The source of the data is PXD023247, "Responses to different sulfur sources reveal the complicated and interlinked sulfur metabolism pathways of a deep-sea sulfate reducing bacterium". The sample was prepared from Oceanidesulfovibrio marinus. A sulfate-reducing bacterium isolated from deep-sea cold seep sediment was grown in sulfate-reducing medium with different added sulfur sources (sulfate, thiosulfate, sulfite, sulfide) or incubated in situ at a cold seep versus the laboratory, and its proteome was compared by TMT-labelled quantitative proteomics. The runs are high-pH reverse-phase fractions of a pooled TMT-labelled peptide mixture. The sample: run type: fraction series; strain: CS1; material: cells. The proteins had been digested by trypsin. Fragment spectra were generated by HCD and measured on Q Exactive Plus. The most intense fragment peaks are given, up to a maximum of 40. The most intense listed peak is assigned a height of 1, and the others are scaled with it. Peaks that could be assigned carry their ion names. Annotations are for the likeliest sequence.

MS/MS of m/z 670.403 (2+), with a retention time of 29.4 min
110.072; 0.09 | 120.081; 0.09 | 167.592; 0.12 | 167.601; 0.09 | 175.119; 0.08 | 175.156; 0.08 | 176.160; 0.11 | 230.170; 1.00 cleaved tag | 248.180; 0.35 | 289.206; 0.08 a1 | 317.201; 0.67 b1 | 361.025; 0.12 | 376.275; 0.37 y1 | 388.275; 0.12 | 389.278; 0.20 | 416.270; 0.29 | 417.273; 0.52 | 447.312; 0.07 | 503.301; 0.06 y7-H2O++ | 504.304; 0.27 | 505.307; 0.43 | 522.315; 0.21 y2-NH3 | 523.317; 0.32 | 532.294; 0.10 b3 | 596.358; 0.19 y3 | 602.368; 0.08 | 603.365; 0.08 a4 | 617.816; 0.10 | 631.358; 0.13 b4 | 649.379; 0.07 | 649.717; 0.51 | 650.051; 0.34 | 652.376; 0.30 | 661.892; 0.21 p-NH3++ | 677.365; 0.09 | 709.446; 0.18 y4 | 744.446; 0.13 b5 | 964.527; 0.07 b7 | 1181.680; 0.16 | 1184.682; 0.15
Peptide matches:
1. (+229.16)-STNVLGYK(+229.16) (confident, 98%)
Chemical formula: C55[13C]8H104N12[15N]2O17 | Monoisotopic mass: 1338.7913 Da | Share of listed intensity explained: 40% | Bond coverage: 5 of 7 | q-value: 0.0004 | Observed mass: 1338.791 Da